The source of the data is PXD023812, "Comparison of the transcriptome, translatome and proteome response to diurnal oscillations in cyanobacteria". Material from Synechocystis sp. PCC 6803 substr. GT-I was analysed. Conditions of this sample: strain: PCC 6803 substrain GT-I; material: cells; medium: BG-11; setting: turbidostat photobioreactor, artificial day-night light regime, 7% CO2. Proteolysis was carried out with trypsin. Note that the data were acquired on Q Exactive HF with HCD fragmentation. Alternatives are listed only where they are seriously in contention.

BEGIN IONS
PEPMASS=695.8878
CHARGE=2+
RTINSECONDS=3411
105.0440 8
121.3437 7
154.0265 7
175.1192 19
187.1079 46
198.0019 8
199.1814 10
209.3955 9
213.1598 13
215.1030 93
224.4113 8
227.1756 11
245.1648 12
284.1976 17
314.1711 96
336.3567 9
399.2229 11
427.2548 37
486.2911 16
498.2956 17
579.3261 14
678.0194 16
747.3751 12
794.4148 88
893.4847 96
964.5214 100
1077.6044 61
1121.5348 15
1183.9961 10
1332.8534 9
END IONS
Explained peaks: y1 at 175.1192; y4 at 579.3261; y6 at 794.4148; y7 at 893.4847; y8 at 964.5214; y9 at 1077.6044; b2 at 215.1030; b3 at 314.1711; b4 at 427.2548; b5 at 498.2956; a2 at 187.1079; internal VL at 213.1598; internal VLA at 284.1976
Proposed peptides:
* DVVLAVSQYLQR | 99%
Molecular formula: C62H103N17O19; Calculated monoisotopic mass: 1389.7616 Da; Precursor mass error: -0.4 ppm; Intensity explained: 80%; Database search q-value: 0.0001; Source protein: N-acetylmuramoyl-L-alanine amidase (amiA, P73736); Protein positions: 499-510; Taxon: Synechocystis sp.; Measured neutral mass: 1389.761 Da